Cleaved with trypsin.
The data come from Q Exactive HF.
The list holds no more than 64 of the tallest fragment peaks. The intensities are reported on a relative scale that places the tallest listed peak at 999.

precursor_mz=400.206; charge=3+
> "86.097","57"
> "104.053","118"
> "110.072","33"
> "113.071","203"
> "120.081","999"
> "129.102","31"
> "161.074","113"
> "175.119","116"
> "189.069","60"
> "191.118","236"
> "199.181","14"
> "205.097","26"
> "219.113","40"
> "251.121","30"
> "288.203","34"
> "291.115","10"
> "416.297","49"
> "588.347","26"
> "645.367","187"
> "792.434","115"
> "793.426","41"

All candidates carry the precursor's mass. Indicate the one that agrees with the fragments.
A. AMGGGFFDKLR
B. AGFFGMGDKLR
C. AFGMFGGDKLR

The peptide is AFGMFGGDKLR (C). The number of matched b and y ions is 3 for A, 4 for B and 7 for C.

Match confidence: high
Ions assigned: 86.097 = immonium L/I, 104.053 = immonium M, 120.081 = immonium F, 161.074 = internal GM-CO, 175.119 = y1, 189.069 = internal GM, 191.118 = a2, 205.097 = internal FG, 219.113 = b2, 288.203 = y2, 416.297 = y3, 588.347 = y5, 645.367 = y6, 792.434 = y7